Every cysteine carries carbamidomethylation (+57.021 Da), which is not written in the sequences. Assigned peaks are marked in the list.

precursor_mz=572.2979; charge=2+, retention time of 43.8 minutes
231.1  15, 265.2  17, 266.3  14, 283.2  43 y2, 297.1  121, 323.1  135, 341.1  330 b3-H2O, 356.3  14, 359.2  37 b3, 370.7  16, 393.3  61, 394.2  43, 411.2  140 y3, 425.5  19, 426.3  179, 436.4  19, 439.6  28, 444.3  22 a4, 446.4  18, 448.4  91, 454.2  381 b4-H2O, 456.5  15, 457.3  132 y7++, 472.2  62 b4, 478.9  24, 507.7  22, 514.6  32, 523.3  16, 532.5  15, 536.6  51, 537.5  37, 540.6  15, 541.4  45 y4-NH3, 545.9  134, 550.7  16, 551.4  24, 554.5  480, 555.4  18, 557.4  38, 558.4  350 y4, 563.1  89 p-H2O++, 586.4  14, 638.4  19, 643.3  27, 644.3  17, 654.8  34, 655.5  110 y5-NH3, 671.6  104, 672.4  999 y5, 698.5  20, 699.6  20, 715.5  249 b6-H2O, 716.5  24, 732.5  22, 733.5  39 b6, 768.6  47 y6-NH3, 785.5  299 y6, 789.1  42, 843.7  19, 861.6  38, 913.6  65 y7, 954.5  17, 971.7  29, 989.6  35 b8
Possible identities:
1. ETQINFQQK[Label:13C(6)15N(2)]: very strong, 99%
Theoretical neutral mass: 1142.5811 Da
Bonds covered: 7 of 8
Taxon: Staphylococcus aureus

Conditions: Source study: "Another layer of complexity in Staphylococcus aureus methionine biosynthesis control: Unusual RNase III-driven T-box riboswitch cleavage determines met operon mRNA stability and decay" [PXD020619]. The analysed material came from Staphylococcus aureus subsp. aureus str. Newman. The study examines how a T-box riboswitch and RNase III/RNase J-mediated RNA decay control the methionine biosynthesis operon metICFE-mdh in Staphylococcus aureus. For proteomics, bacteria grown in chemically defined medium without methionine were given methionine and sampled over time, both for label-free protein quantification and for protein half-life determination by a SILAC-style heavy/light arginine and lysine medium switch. The digestion used trypsin. Method used for fragmentation: CID. Fragment m/z values are accurate only to about 0.5.